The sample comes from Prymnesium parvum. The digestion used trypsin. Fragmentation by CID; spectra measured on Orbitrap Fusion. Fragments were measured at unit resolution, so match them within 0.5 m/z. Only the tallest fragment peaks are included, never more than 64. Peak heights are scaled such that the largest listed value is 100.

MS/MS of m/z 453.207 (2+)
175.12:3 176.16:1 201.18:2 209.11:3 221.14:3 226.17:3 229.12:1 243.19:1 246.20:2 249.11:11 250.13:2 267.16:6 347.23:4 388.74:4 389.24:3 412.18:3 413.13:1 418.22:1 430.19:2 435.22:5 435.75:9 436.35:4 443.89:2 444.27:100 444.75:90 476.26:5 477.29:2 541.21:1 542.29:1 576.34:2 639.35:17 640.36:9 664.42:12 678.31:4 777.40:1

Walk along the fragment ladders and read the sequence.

The precursor is at m/z 453.207, its charge is 2+, and its neutral mass is 904.399 Da.

y series from the C-terminal end, starting value H2O + H+ (19.018):
y1 175.12: +156.10 = R
y2 246.20: +71.08 = A
y3 347.23: +101.03 = T
y4 476.26: +129.03 = E
y5 639.35: +163.09 = Y
From: last y ion; to: whole peptide (MH+); difference: 266.06 = a gap that could be E + H

b fragments, read from the N-terminus, starting with one proton (1.007):
b2 267.16: +266.15 = a gap that could be E + H
b3 430.19: +163.03 = Y

These steps get as far as [266.15]YETAR, leaving the gaps open.

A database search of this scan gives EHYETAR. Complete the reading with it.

Gap 266.15 -> EH (266.102)
Total: 904.404 Da calculated, 904.399 Da from the precursor.

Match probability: 99%
Peak assignments: 175.12 is y1, 246.20 is y2, 249.11 is b2-H2O, 267.16 is b2, 347.23 is y3, 388.74 is y6^2+, 412.18 is b3-H2O, 413.13 is b3-H2O isotope, 430.19 is b3, 444.27 is p-H2O^2+, 476.26 is y4, 477.29 is y4 isotope, 541.21 is b4-H2O, 639.35 is y5, 640.36 is y5 isotope